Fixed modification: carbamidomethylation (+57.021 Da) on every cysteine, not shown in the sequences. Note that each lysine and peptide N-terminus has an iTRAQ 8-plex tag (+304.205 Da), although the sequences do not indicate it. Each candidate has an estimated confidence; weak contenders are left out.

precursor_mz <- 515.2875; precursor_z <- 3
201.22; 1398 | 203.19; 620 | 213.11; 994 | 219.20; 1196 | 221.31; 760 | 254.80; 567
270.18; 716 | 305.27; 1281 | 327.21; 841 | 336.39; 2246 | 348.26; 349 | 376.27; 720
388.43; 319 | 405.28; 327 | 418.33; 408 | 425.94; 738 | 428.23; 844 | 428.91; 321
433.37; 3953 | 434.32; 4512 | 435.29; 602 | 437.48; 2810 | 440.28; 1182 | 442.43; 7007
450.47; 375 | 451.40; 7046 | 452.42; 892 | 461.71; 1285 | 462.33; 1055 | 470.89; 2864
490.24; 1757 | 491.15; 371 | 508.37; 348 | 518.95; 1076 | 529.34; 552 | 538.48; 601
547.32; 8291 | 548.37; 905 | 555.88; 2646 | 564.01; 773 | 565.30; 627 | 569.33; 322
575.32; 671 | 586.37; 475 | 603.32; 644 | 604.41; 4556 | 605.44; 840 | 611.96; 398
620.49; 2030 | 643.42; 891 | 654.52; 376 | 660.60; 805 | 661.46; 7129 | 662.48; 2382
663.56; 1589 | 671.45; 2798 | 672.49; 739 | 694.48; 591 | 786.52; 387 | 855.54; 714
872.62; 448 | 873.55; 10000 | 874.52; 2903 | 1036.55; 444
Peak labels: 451.40 is y1 +K, 508.37 is y2 +G, 254.80 is y2++, 671.45 is y3 +Y, 336.39 is y3++, 786.52 is y4 +D, 442.43 is y5++ +P, 470.89 is y6++ +G, 555.88 is y8++ +LG, 434.32 is b1 +E, 604.41 is b3 +LG, 661.46 is b4 +G, 873.55 is b6 +PD, 437.48 is b6++, 1036.55 is b7 +Y, 518.95 is b7++, 433.37 is y1-H2O, 654.52 is y3-NH3, 529.34 is b2-H2O, 586.37 is b3-H2O, 643.42 is b4-H2O, 855.54 is b6-H2O, 428.23 is b6-H2O++, 547.32 is b8++ or b2, 435.29 is b1 isotope, 452.42 is y1 isotope, 605.44 is b3 isotope, 662.48 is b4 isotope, 672.49 is y3 isotope, 874.52 is b6 isotope
Proposed peptide: ELGGPDYGK (confident)
Formula: C55[13C]14H110N16[15N]2O21
Calculated mass: 1542.8503 Da
Precursor error: -6.2 ppm
Share of listed intensity explained: 75%
Bonds covered: 7 of 8
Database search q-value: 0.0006
Precursor neutral mass: 1542.841 Da
Stretches of unproven order: L2-G3

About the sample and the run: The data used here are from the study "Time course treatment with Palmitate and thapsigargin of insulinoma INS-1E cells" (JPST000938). This one is from Rattus rattus. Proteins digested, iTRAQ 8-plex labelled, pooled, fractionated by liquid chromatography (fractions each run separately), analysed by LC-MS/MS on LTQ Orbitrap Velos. The sample: material: INS-1E insulinoma cells; strain: INS-1E. The proteins underwent trypsin digestion. The measurements used LTQ Orbitrap Velos as the mass spectrometer and CID for fragmentation. Fragment m/z values are accurate only to about 0.5.